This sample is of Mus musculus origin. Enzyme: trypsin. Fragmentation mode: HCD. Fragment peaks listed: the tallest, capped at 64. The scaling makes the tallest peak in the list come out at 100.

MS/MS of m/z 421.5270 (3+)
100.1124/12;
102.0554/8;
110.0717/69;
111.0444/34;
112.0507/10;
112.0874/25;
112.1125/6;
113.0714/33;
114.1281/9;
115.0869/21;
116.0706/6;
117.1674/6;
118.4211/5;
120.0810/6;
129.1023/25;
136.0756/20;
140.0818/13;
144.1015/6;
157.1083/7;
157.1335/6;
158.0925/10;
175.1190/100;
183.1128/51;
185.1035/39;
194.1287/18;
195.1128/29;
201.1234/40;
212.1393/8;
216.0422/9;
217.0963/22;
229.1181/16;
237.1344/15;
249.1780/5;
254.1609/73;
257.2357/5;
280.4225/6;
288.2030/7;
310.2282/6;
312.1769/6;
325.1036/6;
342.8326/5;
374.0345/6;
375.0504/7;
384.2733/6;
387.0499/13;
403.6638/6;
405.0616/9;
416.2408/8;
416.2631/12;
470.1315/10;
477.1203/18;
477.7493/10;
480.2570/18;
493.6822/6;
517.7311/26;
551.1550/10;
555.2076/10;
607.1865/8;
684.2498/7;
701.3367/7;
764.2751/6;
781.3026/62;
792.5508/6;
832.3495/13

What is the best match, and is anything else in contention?
* LDPRPEY[Phospho]HR: 99%

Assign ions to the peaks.
y1 at 175.1190; y2 at 312.1769; y3 at 555.2076; y4 at 684.2498; y5 at 781.3026; y7²⁺ at 517.7311; b2 at 229.1181; y1-H2O at 157.1083; y1-NH3 at 158.0925; y5-NH3 at 764.2751; a2 at 201.1234; internal PEY[Phospho] at 470.1315; internal PRPE at 480.2570; internal PEY[Phospho]H at 607.1865; immonium E at 102.0554; immonium H at 110.0717; immonium R-NH3 at 112.0874; immonium Y at 136.0756; immonium Y(ph) at 216.0422

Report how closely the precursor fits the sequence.
By calculation the m/z is 421.5274, which means an error of -1.0 ppm.

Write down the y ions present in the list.
y1, y2, y3, y4, y5 and y7.

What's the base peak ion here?
Peak m/z 175.1190 -> y1: the last residue (R), charge 1+.